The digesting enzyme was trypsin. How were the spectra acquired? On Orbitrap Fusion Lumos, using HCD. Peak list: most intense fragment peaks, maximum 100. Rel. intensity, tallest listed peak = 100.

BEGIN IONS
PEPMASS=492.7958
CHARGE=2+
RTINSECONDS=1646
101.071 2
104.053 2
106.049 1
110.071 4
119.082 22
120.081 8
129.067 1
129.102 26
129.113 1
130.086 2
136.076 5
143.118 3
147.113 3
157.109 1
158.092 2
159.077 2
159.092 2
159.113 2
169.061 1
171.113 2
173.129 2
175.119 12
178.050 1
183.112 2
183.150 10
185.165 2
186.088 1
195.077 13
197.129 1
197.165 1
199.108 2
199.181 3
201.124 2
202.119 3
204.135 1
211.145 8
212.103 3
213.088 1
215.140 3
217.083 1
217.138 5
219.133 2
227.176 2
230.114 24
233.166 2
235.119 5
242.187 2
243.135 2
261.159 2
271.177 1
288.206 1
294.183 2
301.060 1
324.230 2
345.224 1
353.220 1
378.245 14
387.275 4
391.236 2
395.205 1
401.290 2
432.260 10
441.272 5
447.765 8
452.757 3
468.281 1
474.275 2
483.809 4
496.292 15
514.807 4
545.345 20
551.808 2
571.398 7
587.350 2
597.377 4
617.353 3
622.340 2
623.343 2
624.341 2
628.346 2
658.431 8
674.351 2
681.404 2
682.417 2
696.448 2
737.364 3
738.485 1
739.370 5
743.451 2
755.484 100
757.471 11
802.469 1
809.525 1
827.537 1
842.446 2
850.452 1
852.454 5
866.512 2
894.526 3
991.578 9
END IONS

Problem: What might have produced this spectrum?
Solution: TQPLLGSIR
Confidence: almost certain, 99%
Next best: none

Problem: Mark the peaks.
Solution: y_7 = 755.484; b_2 = 230.114; y_5 = 545.345; y_7(2+) = 378.245; y_1 = 175.119; y_4 = 432.260; y_6 = 658.431; b_2-H2O = 212.103; a_2 = 202.119; y_8-NH3 = 866.512; int. PLL = 324.230; Q immonium = 101.071; y_1-NH3 = 158.092; y_2-NH3 = 271.177; R immonium = 129.113; y_2 = 288.206; b_2-NH3 = 213.088; y_1-H2O = 157.109

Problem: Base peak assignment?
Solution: You are looking at y_7 at m/z 755.484, which corresponds to the last 7 residues (PLLGSIR), charge 1+.

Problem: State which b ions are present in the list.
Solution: b2.

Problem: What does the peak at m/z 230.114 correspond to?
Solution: m/z 230.114 is labelled b_2, which refers to the first 2 residues (TQ), charge 1+.

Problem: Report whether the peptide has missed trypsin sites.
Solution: The peptide contains none.